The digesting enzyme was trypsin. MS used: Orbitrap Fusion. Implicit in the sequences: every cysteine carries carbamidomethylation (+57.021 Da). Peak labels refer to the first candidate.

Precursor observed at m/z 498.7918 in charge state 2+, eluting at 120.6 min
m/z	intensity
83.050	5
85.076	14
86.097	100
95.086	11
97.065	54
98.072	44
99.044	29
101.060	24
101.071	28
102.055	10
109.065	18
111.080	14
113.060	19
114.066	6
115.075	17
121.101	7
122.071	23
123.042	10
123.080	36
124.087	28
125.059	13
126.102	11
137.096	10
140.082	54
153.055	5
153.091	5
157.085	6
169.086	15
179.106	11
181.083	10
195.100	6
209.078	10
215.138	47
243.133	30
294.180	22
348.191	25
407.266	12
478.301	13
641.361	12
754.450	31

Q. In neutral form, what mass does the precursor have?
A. Computed: 995.569 Da. Method: (m/z − 1.00728) × 2.

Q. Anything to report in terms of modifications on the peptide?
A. The answer is no.

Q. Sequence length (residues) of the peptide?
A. 8 amino acid residues.

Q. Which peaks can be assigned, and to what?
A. 294.180 [y2+], 407.266 [y3+], 478.301 [y4+], 641.361 [y5+], 754.450 [y6+], 243.133 [b2+], 215.138 [a2+], 348.191 [internal-LYA], 86.097 [immonium L/I], 102.055 [immonium E]

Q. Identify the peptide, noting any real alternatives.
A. LELYALFK (prob. 99%)